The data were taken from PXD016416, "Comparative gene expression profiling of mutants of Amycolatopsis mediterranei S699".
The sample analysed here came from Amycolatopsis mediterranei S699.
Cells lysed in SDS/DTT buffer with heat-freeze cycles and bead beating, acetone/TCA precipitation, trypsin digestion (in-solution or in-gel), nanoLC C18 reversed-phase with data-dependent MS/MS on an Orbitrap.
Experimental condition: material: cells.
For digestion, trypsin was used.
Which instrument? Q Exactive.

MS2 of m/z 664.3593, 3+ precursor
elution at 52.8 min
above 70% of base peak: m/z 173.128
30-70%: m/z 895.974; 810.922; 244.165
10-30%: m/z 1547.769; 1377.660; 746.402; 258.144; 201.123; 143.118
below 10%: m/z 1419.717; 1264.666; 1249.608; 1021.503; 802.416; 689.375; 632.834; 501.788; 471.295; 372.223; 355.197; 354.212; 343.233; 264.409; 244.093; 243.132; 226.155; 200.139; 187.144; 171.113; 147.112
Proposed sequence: SLGIENIFDDRFIVQPK 99%
Mods: none
Elemental formula: C91H143N23O27
Monoisotopic mass: 1990.0524 Da
Mass error: +1.9 ppm
Share of listed intensity explained: 87%
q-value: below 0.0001
Protein match: UDP-N-acetylglucosamine 2-epimerase (RAM_45705, A0A9R0UE48)
Order taken from the database: S1-L2, F8-D9, D10-I13
Assignments: 143.12: internal LG-CO, 147.11: y1, 171.11: internal LG, 173.13: a2, 201.12: b2, 226.16: y2-H2O, 243.13: internal IE, 244.09: internal EN, 244.17: y2, 258.14: b3, 354.21: y3-H2O, 355.20: y3-NH3, 372.22: y3, 471.30: y4, 501.79: y8(2+), 632.83: y10(2+), 689.38: y11(2+), 746.40: y12(2+), 802.42: y13-NH3(2+), 810.92: y13(2+), 895.97: y15(2+), 1264.67: y10